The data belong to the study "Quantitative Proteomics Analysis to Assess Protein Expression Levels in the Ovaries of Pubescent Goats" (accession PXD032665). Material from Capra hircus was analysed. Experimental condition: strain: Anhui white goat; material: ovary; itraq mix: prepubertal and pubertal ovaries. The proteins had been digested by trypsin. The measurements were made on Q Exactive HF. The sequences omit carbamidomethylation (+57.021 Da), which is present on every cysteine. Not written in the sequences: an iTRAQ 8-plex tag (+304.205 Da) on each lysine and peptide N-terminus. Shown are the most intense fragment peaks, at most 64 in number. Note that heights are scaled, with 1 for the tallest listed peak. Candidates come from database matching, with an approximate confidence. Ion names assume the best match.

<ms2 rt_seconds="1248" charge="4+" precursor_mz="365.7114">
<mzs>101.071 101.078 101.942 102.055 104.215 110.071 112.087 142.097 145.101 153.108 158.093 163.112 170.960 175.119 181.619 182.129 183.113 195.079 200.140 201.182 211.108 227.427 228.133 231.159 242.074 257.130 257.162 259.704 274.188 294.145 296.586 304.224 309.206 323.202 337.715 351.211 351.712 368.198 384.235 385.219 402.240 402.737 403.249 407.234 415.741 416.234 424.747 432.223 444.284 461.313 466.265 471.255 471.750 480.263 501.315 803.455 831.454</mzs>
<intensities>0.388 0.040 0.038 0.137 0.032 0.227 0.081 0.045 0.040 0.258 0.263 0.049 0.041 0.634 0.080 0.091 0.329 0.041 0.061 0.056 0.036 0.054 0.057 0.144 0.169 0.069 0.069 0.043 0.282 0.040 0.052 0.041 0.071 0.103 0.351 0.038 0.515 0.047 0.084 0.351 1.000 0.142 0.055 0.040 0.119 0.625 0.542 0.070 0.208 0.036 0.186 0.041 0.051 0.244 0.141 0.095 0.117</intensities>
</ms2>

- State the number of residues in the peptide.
  Length: 10 residues.

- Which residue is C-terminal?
  Arginine [R].

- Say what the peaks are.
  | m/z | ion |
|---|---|
| 101.07 | immonium Q |
| 102.06 | immonium E |
| 112.09 | immonium R-NH3 |
| 158.09 | y1-NH3 |
| 175.12 | y1 |
| 200.14 | int. QV-CO |
| 228.13 | int. QV |
| 231.16 | b1 2+ |
| 257.16 | y2-NH3 |
| 274.19 | y2 |
| 323.20 | b3 2+ |
| 351.71 | b4 2+ |
| 384.24 | y3-H2O |
| 385.22 | y3-NH3 |
| 402.24 | y3 |
| 407.23 | b5-H2O 2+ |
| 416.23 | b5 2+ |
| 461.31 | b1 |
| 471.26 | b6-H2O 2+ |
| 471.75 | b6-NH3 2+ |
| 480.26 | b6 2+ |
| 501.32 | y4 |
| 831.45 | b5 |

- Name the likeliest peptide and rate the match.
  {"RPSGEQVQVR": 0.99}

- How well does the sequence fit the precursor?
  Taking 365.7125 as the calculated m/z, the error equals -3.1 ppm.

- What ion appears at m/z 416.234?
  m/z 416.234 is assigned as b5 2+, that is, the first 5 residues (RPSGE), charge 2+.

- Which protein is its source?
  Aminopeptidase (ENPEP, A0A452FFI8), residues 146 to 155; number of other genes with the same peptide: 1.